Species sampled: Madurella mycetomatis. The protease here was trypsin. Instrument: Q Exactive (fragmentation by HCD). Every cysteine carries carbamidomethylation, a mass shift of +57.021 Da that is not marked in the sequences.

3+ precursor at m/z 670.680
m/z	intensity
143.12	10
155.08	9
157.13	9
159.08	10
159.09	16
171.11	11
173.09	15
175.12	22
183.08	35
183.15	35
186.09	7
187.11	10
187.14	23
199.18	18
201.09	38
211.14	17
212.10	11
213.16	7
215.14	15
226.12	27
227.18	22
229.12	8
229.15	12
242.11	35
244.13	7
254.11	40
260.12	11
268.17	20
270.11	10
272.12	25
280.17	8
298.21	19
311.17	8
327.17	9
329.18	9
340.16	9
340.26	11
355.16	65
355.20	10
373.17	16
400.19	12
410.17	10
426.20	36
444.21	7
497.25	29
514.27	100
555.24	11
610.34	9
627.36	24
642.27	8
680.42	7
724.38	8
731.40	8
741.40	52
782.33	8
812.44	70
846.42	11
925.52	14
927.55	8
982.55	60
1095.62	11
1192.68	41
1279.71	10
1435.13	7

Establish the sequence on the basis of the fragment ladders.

Charge 3+ and m/z 670.680 put the neutral mass of the precursor at 2009.018 Da.

Here is the y series, read from the C-terminus and starting from water plus a proton (19.018):
y1 175.12: +156.10 = R
y? 514.27: +339.15 = a gap of unknown composition
y? 627.36: +113.09 = L/I
y? 741.40: +114.04 = N
y? 812.44: +71.04 = A
y? 925.52: +113.08 = L/I
y? 982.55: +57.03 = G
y? 1095.62: +113.07 = L/I
y? 1192.68: +97.06 = P
y? 1279.71: +87.03 = S
Interval from the last y ion to the full peptide (MH+): 730.32 = a gap of unknown composition

For the b series, read from the N-terminus and start from a proton (1.007):
b2 201.09: +200.08 = a gap that may be A + E (this step gives no order)
b3 272.12: +71.03 = A
b4 373.17: +101.05 = T
b5 444.21: +71.04 = A

b 444.21 plus y 1279.71 differs from the neutral mass plus two protons by 287.11 = a gap that may be T + W (this step gives no order)

Sequence with mass gaps: (200.08 Da)ATA(287.11 Da)SPLGLANL(339.15 Da)R. Each L may be isoleucine.

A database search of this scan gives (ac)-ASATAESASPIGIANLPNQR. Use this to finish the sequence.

- (ac)-AS: calculated 200.080, observed 200.08
- ESA: calculated 287.112, observed 287.11
- PNQ: calculated 339.154, observed 339.15
Whole peptide: calculated 2009.018 Da, measured 2009.018.

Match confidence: 0.99
Labelled peaks: internal IG-CO 143.12 | internal SA 159.08 | internal IG 171.11 | a2 173.09 | y1 175.12 | b2-H2O 183.08 | internal PI-CO 183.15 | internal AN 186.09 | b2 201.09 | internal PI 211.14 | internal PN 212.10 | internal SAT-H2O 242.11 | a3 244.13 | b3-H2O 254.11 | internal SAT 260.12 | internal PIG 268.17 | b3 272.12 | internal PNQ 340.16 | b4-H2O 355.16 | internal SPIG 355.20 | b4 373.17 | y3-NH3 400.19 | b5-H2O 426.20 | b5 444.21 | y4-NH3 497.25 | y4 514.27 | b6-H2O 555.24 | y5 627.36 | b7-H2O 642.27 | y6-NH3 724.38 | y6 741.40 | y7 812.44 | y8 925.52 | y9 982.55 | y10 1095.62 | y11 1192.68 | y12 1279.71